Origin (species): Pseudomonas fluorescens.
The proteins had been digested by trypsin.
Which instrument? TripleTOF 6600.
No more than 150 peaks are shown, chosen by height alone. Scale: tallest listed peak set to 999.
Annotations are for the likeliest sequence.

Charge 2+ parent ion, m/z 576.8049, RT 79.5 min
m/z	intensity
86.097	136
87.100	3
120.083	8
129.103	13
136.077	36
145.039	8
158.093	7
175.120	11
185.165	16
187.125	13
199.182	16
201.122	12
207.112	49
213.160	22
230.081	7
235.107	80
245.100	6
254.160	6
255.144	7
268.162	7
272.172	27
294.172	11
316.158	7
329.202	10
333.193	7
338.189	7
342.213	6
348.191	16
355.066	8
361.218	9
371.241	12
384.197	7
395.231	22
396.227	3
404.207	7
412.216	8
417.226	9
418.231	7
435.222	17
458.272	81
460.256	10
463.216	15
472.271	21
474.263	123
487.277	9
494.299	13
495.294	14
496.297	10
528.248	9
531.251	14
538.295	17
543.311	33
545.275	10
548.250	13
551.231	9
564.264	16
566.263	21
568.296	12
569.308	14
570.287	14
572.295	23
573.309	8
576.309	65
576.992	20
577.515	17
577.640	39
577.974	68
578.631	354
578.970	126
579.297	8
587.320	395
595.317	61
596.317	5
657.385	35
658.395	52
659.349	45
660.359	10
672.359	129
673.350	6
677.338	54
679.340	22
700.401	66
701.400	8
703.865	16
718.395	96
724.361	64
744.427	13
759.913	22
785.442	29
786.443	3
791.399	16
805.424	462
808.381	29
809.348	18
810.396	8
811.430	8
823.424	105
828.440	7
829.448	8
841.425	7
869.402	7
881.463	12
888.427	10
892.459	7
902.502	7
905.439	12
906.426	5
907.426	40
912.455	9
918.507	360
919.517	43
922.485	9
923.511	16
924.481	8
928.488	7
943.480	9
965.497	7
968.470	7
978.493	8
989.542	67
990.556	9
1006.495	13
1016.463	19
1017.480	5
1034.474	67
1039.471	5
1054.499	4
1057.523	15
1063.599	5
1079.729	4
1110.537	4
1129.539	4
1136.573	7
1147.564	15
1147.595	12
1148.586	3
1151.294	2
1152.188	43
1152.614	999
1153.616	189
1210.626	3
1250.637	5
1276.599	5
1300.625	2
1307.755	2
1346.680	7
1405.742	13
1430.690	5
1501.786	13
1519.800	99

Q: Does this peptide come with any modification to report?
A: No.

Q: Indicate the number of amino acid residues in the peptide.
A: 10 residues in total.

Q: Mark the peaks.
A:
175.120,y1
474.263,y4
718.395,y6
805.424,y7
918.507,y8
989.542,y9
235.107,b2
348.191,b3
435.222,b4
566.263,b5
679.340,b6
978.493,b9
158.093,y1-NH3
548.250,b5-H2O
207.112,a2
568.296,prec-NH3++
1152.614,prec
86.097,imm L/I
136.077,imm Y
87.100,imm L/I isotope
919.517,y8 isotope
1153.616,prec isotope

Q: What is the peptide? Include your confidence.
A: YALSMLGLER (almost certain, 99%)

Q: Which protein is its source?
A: High frequency lysogenization protein HflD homolog (hflD, Q3KA69), residues 86 to 95.

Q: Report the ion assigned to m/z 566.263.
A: What appears at m/z 566.263 is b5, namely the first 5 residues (YALSM), charge 1+.

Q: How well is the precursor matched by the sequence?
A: The expected m/z is 576.8077, making the error -4.9 ppm.

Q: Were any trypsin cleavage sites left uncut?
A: None.